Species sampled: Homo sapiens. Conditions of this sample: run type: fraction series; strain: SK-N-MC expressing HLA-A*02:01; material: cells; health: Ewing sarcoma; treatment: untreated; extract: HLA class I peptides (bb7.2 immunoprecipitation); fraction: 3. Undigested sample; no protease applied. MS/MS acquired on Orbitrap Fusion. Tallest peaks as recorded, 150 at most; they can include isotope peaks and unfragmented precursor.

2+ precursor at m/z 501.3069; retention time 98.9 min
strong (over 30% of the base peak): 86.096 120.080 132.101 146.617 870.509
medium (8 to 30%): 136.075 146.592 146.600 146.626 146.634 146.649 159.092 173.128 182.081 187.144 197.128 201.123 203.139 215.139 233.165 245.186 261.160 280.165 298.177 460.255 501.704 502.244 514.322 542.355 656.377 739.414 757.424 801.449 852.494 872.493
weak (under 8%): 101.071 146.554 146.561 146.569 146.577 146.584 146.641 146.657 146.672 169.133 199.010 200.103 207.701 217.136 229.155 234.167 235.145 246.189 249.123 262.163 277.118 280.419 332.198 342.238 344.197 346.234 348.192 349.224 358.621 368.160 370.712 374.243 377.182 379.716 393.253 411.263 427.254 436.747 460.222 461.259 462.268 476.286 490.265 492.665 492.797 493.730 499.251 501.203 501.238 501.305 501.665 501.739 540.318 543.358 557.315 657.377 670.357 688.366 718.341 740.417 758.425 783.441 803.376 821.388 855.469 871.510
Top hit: FLAQPVTLL (confidence 0.99)
PTMs: none
Explained intensity: 55%
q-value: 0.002
Source protein: Treacle protein (TCOF1, Q13428)
Location: 39-47
Annotated peaks: 86.10 -> immonium L/I, 101.07 -> immonium Q, 120.08 -> immonium F, 132.10 -> y(1)+, 169.13 -> PV-CO internal, 173.13 -> VT-CO internal, 187.14 -> TL-CO internal, 197.13 -> PV internal, 200.10 -> AQ internal, 201.12 -> VT internal, 215.14 -> TL internal, 233.17 -> a(2)+, 234.17 -> a(2)+ 13C, 245.19 -> y(2)+, 246.19 -> y(2)+ 13C, 261.16 -> b(2)+, 262.16 -> b(2)+ 13C, 280.17 -> PVT-H2O internal, 298.18 -> PVT internal, 332.20 -> b(3)+, 346.23 -> y(3)+, 411.26 -> PVTL internal, 460.26 -> b(4)+, 461.26 -> b(4)+ 13C, 492.80 -> p-NH3++, 501.31 -> p++, 542.36 -> y(5)+, 543.36 -> y(5)+ 13C, 656.38 -> b(6)+, 657.38 -> b(6)+ 13C, 739.41 -> b(7)-H2O+, 740.42 -> b(7)-H2O+ 13C, 757.42 -> b(7)+, 758.43 -> b(7)+ 13C, 852.49 -> b(8)-H2O+, 870.51 -> b(8)+, 871.51 -> b(8)+ 13C